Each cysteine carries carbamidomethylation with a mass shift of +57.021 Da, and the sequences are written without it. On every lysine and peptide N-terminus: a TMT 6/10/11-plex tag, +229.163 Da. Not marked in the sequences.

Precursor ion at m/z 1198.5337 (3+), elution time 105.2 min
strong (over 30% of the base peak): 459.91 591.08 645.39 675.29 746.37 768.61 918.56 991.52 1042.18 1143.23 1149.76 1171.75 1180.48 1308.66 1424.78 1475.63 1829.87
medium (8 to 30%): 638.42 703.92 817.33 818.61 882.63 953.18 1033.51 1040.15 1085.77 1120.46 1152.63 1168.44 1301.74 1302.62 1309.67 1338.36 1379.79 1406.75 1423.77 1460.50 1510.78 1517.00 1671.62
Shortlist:
- RGSDASDFDLLETQSACSDTSESSAAGGQGNSR at M+1 (prob. 85%)
- another sequence or form (prob. 15%)
Formula: C138[13C]4H227N44[15N]O62S
Species: Homo sapiens
Measured neutral mass: 3592.579 Da (M+1 peak)
Order not shown by the fragments: R1-D4, A5-D7, F8-D9, T13-C17, T20-S21, Q29-R33
Peak labels: b7++ = 459.91; b9++ = 591.08; b10-H2O++ = 638.42; b4 = 645.39; y7 = 675.29; b11++ = 703.92; y8 = 746.37; b12++ = 768.61; y9 = 817.33; b7 = 918.56; b16-H2O++ = 953.18; y11 = 991.52; b17++ = 1042.18; b18++ = 1085.77; y12 = 1120.46; b19++ = 1143.23; a9 = 1152.63; b9 = 1180.48; b22++ = 1301.74; y14 = 1308.66; y14 13C = 1309.67; y26++ = 1338.36; b24-H2O++ = 1379.79; b11 = 1406.75; y15 = 1423.77; y16 = 1510.78; b28++ = 1517.00

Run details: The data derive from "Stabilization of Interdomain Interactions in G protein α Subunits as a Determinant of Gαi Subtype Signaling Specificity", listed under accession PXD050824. Sample: Homo sapiens. On-bead tryptic digestion of proximity-labeled proteins, TMT 11-plex labeling, high-pH reversed-phase fractionation into eight fractions; nanoLC C18 50 cm, Orbitrap Fusion with multinotch SPS-MS3 quantitation. Protease used: trypsin. Recorded with CID fragmentation (instrument: Orbitrap Fusion). The fragment scans are low resolution (about ±0.5 m/z).